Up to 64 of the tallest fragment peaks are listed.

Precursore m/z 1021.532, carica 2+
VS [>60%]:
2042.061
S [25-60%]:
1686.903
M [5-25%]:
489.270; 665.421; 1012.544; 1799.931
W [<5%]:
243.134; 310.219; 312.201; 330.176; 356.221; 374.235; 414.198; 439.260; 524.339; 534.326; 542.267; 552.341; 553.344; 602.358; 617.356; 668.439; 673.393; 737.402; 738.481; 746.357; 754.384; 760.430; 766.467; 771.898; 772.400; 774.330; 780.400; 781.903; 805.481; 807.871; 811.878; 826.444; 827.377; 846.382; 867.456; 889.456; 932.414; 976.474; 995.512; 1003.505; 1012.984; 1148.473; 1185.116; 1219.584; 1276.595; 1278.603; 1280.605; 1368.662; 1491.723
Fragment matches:
374.235 y3
489.270 y4
602.358 y5
673.393 y6
760.430 y7
889.456 y8
1003.505 y9
1219.584 y11
1276.595 y12
1799.931 y17
243.134 b2
356.221 b3
552.341 b5
665.421 b6
766.467 b7
534.326 b5-H2O
805.481 b8-H2O
738.481 a7
1012.544 precursor-H2O++
2042.061 precursor
Hits:
1. IELPVITGSENESAIDINK (confident)
Mods: none | Formula: C88H148N22O33 | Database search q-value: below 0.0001 | Protein match: Citrate synthase (SAMN05444388_103357, A0A1M5L6G4) | Location: 14-32 | Protein's organism: Flavobacterium johnsoniae | Observed mass: 2041.049 Da
Another precursor seems to contribute: VGDAAQMTASLGASYEVLTR (2+, m/z 1020.50): b5 414.198, y7 867.456, b10 932.414, y9 995.512

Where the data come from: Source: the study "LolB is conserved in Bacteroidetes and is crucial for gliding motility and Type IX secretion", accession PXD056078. The origin of the sample is Flavobacterium johnsoniae. Cleavage enzyme: trypsin. Note that the instrument was timsTOF Pro.